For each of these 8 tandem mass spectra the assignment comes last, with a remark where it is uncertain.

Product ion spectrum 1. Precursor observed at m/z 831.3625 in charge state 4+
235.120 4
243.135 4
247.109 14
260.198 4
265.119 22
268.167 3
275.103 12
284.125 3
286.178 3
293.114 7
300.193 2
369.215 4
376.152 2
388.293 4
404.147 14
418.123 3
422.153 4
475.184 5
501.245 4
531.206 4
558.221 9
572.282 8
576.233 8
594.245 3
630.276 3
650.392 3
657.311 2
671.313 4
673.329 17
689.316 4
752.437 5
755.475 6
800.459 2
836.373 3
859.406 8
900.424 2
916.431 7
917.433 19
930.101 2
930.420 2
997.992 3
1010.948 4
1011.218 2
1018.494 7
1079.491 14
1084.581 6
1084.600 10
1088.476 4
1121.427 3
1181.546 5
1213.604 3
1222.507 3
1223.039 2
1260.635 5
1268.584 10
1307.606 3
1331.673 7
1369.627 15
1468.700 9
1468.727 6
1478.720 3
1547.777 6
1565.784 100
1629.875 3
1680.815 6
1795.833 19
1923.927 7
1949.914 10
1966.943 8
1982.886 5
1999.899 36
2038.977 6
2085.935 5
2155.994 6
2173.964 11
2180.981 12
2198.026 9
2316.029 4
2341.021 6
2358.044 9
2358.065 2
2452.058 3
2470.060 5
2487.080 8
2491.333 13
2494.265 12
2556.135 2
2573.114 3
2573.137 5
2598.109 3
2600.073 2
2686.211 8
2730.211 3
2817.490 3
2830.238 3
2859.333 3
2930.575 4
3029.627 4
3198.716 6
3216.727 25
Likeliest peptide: EYEATLEEC[Carbamidomethyl]C[Carbamidomethyl]AK[Carbamyl]DDPHAC[Carbamidomethyl]YSTVFDKLK
Assignment confidence: 0.85
Lower-ranked matches: none
PTMs: carbamidomethylation on C9, carbamidomethylation on C10, carbamylation on K12 and carbamidomethylation on C18 | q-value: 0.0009 | Protein match: Albumin (ALB, P02769) | Residues the ladder does not order: E1-Y2, L6-E7, C10-A11, C18-V22, F23-D24, L26-K27
Ions assigned: 235.120 int. PH, 243.135 int. LE, 260.198 y(2), 265.119 a(2), 268.167 int. ATL-H2O, 275.103 b(2)-H2O, 286.178 int. ATL, 293.114 b(2), 388.293 y(3), 404.147 b(3)-H2O, 422.153 b(3), 475.184 b(4)-H2O, 576.233 b(5)-H2O, 594.245 b(5), 650.392 y(5), 689.316 b(6)-H2O, 836.373 b(7), 1260.635 y(10), 1331.673 y(11), 1468.727 y(12), 1547.777 y(13)-H2O, 1565.784 y(13), 1680.815 y(14), 1795.833 y(15), 1949.914 y(16)-NH3, 1966.943 y(16), 2180.981 y(18)-NH3, 2198.026 y(18), 2341.021 y(19)-NH3, 2358.044 y(19), 2470.060 y(20)-NH3, 2487.080 y(20), 2598.109 y(21)-H2O, 2830.238 y(23)

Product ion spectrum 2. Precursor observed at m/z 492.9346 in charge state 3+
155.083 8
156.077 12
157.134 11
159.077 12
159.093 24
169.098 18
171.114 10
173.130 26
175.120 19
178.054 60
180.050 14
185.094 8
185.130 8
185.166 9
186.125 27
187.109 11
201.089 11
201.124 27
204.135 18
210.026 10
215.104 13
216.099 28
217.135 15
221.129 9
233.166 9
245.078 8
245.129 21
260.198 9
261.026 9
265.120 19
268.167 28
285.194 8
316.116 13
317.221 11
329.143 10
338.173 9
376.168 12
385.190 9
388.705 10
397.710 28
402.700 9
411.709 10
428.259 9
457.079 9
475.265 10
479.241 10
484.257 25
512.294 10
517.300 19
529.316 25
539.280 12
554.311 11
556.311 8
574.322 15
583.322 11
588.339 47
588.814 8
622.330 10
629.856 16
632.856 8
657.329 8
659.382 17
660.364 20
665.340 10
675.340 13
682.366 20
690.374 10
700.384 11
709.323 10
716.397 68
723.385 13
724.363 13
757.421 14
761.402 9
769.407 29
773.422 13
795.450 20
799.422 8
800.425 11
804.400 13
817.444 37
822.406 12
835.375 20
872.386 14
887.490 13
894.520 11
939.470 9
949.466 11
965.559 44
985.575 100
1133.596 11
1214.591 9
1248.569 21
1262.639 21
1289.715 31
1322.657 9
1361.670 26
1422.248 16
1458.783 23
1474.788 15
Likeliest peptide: VK[Carbamidomethyl]PFMTGAAEQIK
Assignment confidence: 0.35
Lower-ranked matches: [Carbamidomethyl]-VKPFMTGAAEQIK [0.35]
Ions assigned for the leading candidate: 260.198 y(2), 268.167 b(2)-NH3, 285.194 b(2), 512.294 b(4)-NH3, 517.300 y(4), 529.316 b(4), 539.280 y(10)-H2O++, 588.339 y(5), 657.329 b(12)-NH3++, 659.382 y(6), 660.364 b(5), 716.397 y(7), 761.402 b(6), 817.444 y(8)

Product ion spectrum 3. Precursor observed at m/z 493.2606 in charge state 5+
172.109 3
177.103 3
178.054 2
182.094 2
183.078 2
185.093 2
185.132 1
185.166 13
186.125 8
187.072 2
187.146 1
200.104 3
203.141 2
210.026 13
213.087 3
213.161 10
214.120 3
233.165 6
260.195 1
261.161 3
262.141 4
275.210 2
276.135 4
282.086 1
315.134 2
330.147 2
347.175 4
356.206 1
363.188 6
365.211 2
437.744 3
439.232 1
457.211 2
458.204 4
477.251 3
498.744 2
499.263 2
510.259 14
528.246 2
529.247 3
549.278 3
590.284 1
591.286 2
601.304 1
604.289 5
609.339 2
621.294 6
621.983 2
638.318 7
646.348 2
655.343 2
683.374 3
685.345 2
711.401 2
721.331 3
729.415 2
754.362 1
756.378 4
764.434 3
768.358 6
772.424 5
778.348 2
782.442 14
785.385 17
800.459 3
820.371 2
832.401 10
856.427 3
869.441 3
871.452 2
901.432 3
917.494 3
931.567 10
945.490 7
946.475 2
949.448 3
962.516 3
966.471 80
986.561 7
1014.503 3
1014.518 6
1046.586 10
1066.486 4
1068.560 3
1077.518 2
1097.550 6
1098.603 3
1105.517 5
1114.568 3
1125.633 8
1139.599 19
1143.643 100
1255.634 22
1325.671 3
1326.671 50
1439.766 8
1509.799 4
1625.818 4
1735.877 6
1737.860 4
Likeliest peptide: LFTFHADIC[Carbamidomethyl]TLPDTEK[Carbamidomethyl]QIKK
Assignment confidence: 0.30
Lower-ranked matches: LFTFHADIC[Carbamidomethyl]TLPDTE[Carbamidomethyl]KQIKK [0.05]
Ions assigned for the leading candidate: 233.165 a(2), 261.161 b(2), 275.210 y(2), 646.348 b(5), 832.401 b(7), 917.494 a(8), 931.567 y(7), 945.490 b(8), 1046.586 y(8), 1077.518 a(9), 1105.517 b(9), 1125.633 y(9)-H2O, 1143.643 y(9)

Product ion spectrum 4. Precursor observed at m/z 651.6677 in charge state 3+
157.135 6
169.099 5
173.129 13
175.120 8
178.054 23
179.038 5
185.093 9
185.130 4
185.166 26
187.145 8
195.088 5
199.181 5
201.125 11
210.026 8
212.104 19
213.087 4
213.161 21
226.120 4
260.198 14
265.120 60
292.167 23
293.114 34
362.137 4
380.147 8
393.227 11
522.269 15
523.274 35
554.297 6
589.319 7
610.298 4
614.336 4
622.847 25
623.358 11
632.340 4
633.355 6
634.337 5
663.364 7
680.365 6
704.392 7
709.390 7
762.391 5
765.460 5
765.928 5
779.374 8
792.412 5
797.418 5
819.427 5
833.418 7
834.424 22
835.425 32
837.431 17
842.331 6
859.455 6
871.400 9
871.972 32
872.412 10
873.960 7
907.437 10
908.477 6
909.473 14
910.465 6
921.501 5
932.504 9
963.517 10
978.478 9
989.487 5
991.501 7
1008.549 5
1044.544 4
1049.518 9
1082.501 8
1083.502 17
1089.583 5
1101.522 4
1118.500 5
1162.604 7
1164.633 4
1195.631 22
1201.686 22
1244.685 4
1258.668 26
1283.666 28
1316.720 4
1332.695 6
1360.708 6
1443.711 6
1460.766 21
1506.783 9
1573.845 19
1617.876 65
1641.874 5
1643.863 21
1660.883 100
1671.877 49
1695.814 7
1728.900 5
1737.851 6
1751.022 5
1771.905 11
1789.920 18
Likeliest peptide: YESLTDPSKLDSGK[Carbamyl]ELK
Assignment confidence: 0.90
Lower-ranked matches: none
PTMs: carbamylation on K14 | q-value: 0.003 | Residues the ladder does not order: P7-K9, S12-E15, L16-K17
Ions assigned: 260.198 y(2), 265.120 a(2), 293.114 b(2), 362.137 b(3)-H2O, 380.147 b(3), 554.297 y(15)+++, 614.336 y(11)-NH3++, 622.847 y(11)++, 680.365 y(12)++, 704.392 y(6), 819.427 y(7), 932.504 y(8), 1244.685 y(11), 1460.766 y(13), 1573.845 y(14), 1643.863 y(15)-NH3, 1660.883 y(15), 1771.905 y(16)-H2O, 1789.920 y(16)

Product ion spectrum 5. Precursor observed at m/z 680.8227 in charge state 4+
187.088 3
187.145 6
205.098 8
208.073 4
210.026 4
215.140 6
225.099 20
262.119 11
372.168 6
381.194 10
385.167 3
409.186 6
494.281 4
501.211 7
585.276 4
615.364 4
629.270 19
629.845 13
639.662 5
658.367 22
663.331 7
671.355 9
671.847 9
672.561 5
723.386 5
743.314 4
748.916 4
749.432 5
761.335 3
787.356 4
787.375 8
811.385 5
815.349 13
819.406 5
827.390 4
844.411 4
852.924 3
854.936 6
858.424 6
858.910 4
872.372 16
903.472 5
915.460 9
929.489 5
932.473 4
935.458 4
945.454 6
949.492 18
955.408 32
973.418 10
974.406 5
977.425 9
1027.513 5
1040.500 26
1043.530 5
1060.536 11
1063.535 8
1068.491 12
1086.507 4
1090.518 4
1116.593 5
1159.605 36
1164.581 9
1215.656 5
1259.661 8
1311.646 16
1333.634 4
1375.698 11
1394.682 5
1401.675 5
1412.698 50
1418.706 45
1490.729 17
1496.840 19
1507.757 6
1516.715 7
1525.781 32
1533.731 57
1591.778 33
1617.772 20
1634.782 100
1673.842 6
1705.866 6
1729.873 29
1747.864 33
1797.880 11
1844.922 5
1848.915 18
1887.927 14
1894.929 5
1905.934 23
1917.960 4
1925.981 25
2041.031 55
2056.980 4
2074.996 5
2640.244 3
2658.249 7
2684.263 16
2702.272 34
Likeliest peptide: no reliable match

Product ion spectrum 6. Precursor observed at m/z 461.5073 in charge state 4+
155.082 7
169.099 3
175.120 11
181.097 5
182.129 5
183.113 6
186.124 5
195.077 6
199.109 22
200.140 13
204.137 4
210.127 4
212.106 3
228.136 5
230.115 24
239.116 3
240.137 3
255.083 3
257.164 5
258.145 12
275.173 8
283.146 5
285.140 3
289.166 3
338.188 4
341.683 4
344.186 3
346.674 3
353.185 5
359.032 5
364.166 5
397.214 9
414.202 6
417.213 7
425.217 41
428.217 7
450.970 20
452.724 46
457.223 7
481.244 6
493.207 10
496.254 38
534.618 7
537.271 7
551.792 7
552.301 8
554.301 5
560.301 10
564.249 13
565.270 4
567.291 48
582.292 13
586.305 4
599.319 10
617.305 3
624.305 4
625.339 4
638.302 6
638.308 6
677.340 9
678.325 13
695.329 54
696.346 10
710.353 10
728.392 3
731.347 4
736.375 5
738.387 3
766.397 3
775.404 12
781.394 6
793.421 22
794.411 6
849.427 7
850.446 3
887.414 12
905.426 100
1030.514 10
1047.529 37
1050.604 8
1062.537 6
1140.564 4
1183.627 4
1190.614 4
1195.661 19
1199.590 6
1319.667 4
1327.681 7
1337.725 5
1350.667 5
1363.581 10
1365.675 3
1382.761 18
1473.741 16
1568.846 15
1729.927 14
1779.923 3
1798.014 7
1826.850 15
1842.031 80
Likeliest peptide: IKKPEGKPD[Carbamidomethyl]QKFDQK
Assignment confidence: 0.15
Lower-ranked matches: IKKPEGK[Carbamidomethyl]PDQKFDQK [0.05]; [Carbamidomethyl]-IKKPEGKPDQKFDQK [0.05]
Ions assigned for the leading candidate: 257.164 y(2)-H2O, 258.145 y(2)-NH3, 275.173 y(2), 397.214 y(6)++, 534.618 y(13)+++, 537.271 y(4), 775.404 y(6)-H2O, 793.421 y(6), 1050.604 b(9), 1062.537 y(8), 1190.614 y(9), 1473.741 y(12), 1568.846 b(13), 1729.927 y(14)

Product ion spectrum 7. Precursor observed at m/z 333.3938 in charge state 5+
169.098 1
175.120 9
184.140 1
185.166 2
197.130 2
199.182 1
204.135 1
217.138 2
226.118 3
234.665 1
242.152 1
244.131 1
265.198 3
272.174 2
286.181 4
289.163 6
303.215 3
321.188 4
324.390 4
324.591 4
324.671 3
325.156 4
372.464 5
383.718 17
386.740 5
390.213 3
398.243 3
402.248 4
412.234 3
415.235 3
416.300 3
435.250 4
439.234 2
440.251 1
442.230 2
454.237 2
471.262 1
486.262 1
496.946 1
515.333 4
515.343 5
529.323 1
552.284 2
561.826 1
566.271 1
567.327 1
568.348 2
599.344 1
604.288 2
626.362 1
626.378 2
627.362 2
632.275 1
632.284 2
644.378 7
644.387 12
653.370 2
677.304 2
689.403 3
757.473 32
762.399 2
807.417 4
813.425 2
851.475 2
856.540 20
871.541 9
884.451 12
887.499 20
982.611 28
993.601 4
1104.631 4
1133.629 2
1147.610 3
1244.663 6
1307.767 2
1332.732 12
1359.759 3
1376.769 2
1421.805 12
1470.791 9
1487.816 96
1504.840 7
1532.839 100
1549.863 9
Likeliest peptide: LQNK[Carbamidomethyl]EHVIEALRR
Assignment confidence: 0.70
Lower-ranked matches: none
Ions assigned: 175.120 y(1), 242.152 b(2), 286.181 y(7)+++, 496.946 b(12)+++, 515.343 y(4), 561.826 y(9)++, 566.271 int. NK[Carbamidomethyl]EH, 626.378 y(5)-H2O, 627.362 y(5)-NH3, 644.387 y(5), 757.473 y(6), 807.417 b(6), 856.540 y(7), 993.601 y(8), 1104.631 y(9)-H2O, 1307.767 y(10), 1332.732 b(11), 1421.805 y(11), 1532.839 y(12)-NH3, 1549.863 y(12)

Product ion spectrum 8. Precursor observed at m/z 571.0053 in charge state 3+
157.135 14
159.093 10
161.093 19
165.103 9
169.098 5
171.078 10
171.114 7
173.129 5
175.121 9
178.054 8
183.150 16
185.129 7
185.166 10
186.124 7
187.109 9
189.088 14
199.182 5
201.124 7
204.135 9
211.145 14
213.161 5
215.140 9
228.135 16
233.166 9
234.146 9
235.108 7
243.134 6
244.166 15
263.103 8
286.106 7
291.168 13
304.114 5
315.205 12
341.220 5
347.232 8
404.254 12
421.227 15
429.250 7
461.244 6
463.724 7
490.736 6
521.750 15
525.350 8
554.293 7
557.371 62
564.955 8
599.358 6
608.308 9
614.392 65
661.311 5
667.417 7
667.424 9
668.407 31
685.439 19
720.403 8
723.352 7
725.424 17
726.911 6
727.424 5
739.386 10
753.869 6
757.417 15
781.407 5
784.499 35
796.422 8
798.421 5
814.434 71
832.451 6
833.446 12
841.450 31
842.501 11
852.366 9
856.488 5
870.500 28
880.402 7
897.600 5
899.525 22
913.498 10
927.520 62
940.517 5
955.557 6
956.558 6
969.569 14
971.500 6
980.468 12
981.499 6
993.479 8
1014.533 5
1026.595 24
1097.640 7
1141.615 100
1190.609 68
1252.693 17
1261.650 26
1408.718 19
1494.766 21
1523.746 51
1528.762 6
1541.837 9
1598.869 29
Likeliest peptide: K[Carbamidomethyl]KELEEIVQPIISK
Assignment confidence: 0.60
Lower-ranked matches: [Carbamidomethyl]-KKELEEIVQPIISK [0.10]
Ions assigned for the leading candidate: 234.146 y(2), 341.220 int. IVQ, 347.232 y(3), 557.371 y(5), 667.417 y(6)-H2O, 668.407 y(6)-NH3, 784.499 y(7), 796.422 b(6)-H2O, 814.434 b(6), 899.525 a(7), 927.520 b(7), 1026.595 b(8)

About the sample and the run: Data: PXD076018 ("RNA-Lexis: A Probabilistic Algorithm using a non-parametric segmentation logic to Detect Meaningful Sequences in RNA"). The sample derives from Homo sapiens. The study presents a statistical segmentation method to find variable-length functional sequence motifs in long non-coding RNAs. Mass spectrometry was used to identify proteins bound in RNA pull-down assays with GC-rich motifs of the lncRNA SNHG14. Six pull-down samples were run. Proteins were cut into peptides with trypsin. Recorded on Orbitrap Exploris 480. The peak lists were processed by MaxQuant, which moves fragments of known charge to their 1+ m/z.